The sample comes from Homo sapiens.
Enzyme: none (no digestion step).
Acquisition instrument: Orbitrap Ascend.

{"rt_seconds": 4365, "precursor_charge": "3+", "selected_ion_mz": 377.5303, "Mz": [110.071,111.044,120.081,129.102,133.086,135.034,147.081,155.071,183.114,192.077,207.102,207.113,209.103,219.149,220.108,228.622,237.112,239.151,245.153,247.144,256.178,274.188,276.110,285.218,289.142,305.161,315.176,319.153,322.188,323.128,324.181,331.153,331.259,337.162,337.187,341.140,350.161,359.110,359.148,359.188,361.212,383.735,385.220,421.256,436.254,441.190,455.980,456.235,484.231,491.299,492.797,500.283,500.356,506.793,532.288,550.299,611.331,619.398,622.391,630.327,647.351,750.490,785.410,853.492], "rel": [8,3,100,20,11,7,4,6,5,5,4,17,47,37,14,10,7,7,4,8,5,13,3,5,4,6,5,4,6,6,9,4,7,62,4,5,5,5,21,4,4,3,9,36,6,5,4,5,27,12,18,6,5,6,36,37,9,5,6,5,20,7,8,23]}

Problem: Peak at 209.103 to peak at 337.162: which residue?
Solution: Gap of 128.059 observed, consistent with residue mass 128.059 for glutamine (Q).

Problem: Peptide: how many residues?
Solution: Peptide length = 9 residues.

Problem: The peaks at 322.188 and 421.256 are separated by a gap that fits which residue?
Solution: A gap of 99.068 fits valine (V), residue mass 99.068.

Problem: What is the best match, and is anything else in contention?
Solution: AHQFPEVRF 99%

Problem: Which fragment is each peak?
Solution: immonium F at 120.081 | b3 at 337.162 | b2 at 209.103 | y4 at 550.299 | y4-H2O at 532.288 | y3 at 421.256 | b4 at 484.231 | y5 at 647.351 | internal EVR at 385.220 | y5²⁺ at 324.181 | immonium H at 110.071 | y2 at 322.188 | y2-NH3 at 305.161 | y5-NH3 at 630.327 | a4 at 456.235 | y5-H2O²⁺ at 315.176 | internal VR at 256.178 | b3-H2O at 319.153

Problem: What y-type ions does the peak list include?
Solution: y2, y3, y4 and y5.

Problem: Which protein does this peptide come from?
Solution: BOS complex subunit NCLN (NCLN, Q969V3), residues 346 to 354.